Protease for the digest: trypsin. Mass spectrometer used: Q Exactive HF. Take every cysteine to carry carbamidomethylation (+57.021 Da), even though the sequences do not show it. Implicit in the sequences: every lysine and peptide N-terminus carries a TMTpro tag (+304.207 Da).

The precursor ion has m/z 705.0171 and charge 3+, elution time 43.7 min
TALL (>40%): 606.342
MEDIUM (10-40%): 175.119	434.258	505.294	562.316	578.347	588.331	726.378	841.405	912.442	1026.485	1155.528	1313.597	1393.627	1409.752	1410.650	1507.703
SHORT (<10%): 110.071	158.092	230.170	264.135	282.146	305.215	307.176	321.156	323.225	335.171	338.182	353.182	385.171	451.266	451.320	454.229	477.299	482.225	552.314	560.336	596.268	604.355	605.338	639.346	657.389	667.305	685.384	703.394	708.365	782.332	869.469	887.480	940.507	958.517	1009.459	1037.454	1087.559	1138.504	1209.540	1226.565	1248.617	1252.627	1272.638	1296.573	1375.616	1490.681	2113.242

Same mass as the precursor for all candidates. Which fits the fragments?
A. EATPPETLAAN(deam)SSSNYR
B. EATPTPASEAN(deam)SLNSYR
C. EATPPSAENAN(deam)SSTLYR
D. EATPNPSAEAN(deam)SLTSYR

Candidate C. b and y ions matched to peaks: 9 for A, 8 for B, 22 for C and 13 for D.

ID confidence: almost certain
Peak assignments:
158.092: y1-NH3
175.119: y1
264.135: int(PPS-H2O)
282.146: int(PPS)
305.215: intact tag
321.156: y2-NH3
338.182: y2
353.182: int(PPSA)
385.171: int(PSAE)
434.258: b1
451.266: y3
477.299: a2
482.225: int(PPSAE)
505.294: b2
552.314: y4
578.347: a3
588.331: b3-H2O
596.268: int(PPSAEN)
606.342: b3
639.346: y5
685.384: b4-H2O
703.394: b4
708.365: y6-H2O
726.378: y6
841.405: y7
869.469: b6-H2O
887.480: b6
912.442: y8
940.507: b7-H2O
958.517: b7
1009.459: y9-NH3
1026.485: y9
1087.559: b8
1138.504: y10-NH3
1155.528: y10
1209.540: y11-NH3
1226.565: y11
1272.638: b10
1296.573: y12-NH3
1313.597: y12
1393.627: y13-NH3
1410.650: y13
1490.681: y14-NH3
1507.703: y14